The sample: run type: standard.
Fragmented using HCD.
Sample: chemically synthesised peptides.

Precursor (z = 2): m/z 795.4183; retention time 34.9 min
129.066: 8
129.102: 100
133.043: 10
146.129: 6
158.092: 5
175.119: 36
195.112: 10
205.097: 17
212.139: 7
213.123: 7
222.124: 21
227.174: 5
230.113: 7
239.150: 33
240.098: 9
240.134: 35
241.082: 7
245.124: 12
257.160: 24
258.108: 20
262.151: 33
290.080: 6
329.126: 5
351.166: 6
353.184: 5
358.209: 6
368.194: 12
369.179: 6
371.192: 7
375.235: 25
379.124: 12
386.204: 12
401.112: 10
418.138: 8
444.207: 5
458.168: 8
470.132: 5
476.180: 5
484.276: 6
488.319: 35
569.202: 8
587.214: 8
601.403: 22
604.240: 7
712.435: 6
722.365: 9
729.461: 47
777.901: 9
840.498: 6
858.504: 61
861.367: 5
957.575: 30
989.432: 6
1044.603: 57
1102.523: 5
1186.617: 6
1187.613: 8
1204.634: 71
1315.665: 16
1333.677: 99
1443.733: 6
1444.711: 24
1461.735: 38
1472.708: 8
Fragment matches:
mz,ion
175.119,y1
262.151,y2
375.235,y3
488.319,y4
601.403,y5
729.461,y6
858.504,y7
957.575,y8
1044.603,y9
1204.634,y10
1333.677,y11
1461.735,y12
257.160,b2
386.204,b3
989.432,b8
1102.523,b9
158.092,y1-NH3
245.124,y2-NH3
712.435,y6-NH3
840.498,y7-H2O
1186.617,y10-H2O
1187.613,y10-NH3
1315.665,y11-H2O
1443.733,y12-H2O
1444.711,y12-NH3
722.365,y12-H2O 2+
239.150,b2-H2O
240.134,b2-NH3
368.194,b3-H2O
369.179,b3-NH3
358.209,a3
227.174,int(IL)
230.113,int(QE-CO)
240.098,int(QE-H2O)
258.108,int(QE)
290.080,int(EC(cam))
353.184,int(EQI-H2O)
371.192,int(EQI)
418.138,int(QEC(cam))
444.207,int(SVEQ)
476.180,int(EC(cam)SV)
484.276,int(EQIL)
133.043,imm(C(cam))
Proposed sequence: KQEC(cam)SVEQILISR
Posterior probability: 0.99
Modifications: carbamidomethylation on C4; Calculated monoisotopic mass: 1588.8243 Da; Precursor error: -1.4 ppm; Intensity explained: 76%; Bonds covered: 12 of 12; Precursor neutral mass: 1588.822 Da